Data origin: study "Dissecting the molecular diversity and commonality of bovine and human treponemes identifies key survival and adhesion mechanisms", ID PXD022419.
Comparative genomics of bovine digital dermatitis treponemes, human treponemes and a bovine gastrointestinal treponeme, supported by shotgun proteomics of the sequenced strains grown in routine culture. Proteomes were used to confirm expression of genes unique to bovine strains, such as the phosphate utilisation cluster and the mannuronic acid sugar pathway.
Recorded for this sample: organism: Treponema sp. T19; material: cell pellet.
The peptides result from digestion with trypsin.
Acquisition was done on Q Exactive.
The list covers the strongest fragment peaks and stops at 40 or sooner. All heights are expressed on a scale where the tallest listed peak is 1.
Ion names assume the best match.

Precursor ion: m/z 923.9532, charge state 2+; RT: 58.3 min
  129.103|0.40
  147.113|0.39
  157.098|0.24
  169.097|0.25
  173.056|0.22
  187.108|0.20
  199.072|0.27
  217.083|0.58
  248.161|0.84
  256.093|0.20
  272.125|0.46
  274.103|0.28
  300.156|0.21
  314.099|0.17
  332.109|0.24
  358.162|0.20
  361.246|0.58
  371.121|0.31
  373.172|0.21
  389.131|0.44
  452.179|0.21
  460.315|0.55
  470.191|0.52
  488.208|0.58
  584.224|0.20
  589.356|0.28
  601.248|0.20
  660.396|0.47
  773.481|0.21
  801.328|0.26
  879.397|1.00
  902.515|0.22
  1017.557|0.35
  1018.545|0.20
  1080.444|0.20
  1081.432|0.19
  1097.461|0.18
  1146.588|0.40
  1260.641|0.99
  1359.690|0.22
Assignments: 129.10 a2 | 147.11 y1 | 157.10 b2 | 173.06 int. GD | 199.07 int. DT-H2O | 217.08 int. DT | 248.16 y2 | 256.09 int. GDT-H2O | 272.13 b3 | 274.10 int. GDT | 300.16 int. AEV | 314.10 int. DTD-H2O | 332.11 int. DTD | 358.16 int. DEL | 361.25 y3 | 373.17 b4 | 389.13 int. GDTD | 460.32 y4 | 470.19 b5-H2O | 488.21 b5 | 589.36 y5 | 660.40 y6 | 773.48 y7 | 902.52 y8 | 1017.56 y9 | 1146.59 y10 | 1260.64 y11 | 1359.69 y12
Putative IDs:
1. VGDTDVNEDELAEVITK | almost certain, 99%
PTMs: none | Monoisotopic mass: 1845.8844 Da | Backbone bonds with an ion: 15 of 16 | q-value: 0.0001 | Observed mass: 1845.892 Da